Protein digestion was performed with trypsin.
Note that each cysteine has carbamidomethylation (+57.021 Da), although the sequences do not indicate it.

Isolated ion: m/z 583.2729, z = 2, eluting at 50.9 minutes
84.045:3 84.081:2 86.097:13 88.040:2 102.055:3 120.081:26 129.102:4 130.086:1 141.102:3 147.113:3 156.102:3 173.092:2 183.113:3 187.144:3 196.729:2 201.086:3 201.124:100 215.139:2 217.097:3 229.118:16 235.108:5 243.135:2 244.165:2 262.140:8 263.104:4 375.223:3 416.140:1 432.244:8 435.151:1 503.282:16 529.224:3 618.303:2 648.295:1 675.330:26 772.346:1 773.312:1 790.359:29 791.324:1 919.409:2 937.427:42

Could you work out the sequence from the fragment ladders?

A neutral mass of 1164.531 Da follows from the precursor at m/z 583.2729 with charge 2+.

y series, C-terminal residue first, counted from water plus a proton (19.018):
y1 147.113: +128.095 = K
y2 262.140: +115.027 = D
y3 375.223: +113.083 = L/I
y4 432.244: +57.021 = G
y5 503.282: +71.038 = A
y6 618.303: +115.021 = D
y7 675.330: +57.027 = G
y8 790.359: +115.029 = D
y9 937.427: +147.068 = F
The whole peptide (MH+) lies 228.11 above the last y ion, matching maybe D + L/I, or E + V, or M + P; order not shown

Reading the b ions from the N-terminus, with a proton (1.007) as the start:
b2 229.118: +228.111 = maybe D + L/I, or E + V, or M + P; order not shown
b? 791.324: +562.206 = a gap, not read here
Remainder from the last b ion to MH+ minus water: 356.20 = a gap, not read here

From these steps alone: [228.111 Da]FDGDAGLDK. Mass does not tell L from I, so L stands for either.

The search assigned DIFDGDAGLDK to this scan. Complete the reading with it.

The gap of 228.111 is DI, calculated 228.111.
The peptide's calculated mass is 1164.530 Da.

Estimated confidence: 0.99
Peaks accounted for: immonium K-NH3 (84.081), immonium L/I (86.097), a1 (88.040), immonium F (120.081), y1-H2O (129.102), y1-NH3 (130.086), y1 (147.113), a2 (201.124), b2 (229.118), int(FD-CO) (235.108), y2 (262.140), int(FD) (263.104), y3 (375.223), y4 (432.244), int(FDGD) (435.151), y5 (503.282), y6 (618.303), y7 (675.330), y8-H2O (772.346), b8-H2O (773.312), y8 (790.359), b8 (791.324), y9-H2O (919.409), y9 (937.427)